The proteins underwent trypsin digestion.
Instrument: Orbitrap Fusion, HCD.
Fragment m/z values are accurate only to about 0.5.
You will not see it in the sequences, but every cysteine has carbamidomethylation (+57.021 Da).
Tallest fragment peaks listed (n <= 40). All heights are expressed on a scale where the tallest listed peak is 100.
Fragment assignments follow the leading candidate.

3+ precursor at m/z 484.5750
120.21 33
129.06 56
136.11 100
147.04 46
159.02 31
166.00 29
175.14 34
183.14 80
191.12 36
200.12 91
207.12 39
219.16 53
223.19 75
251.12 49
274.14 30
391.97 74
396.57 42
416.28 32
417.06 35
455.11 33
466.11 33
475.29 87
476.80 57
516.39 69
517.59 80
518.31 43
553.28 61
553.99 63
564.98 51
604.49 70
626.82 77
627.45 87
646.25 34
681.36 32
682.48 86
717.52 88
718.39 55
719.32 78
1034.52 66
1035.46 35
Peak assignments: 120.21 = immonium F | 129.06 = y1-H2O | 147.04 = y1 | 200.12 = b2 | 417.06 = y7++ | 475.29 = y4 | 517.59 = y9++ | 553.28 = y10++ | 604.49 = y5 | 626.82 = y11++ | 719.32 = y6 | 1034.52 = y9 | 1035.46 = y9 isotope
Ranking:
* AQFASDLDEATRK - secure
Modifications: none; Precursor mass error: -1.4 ppm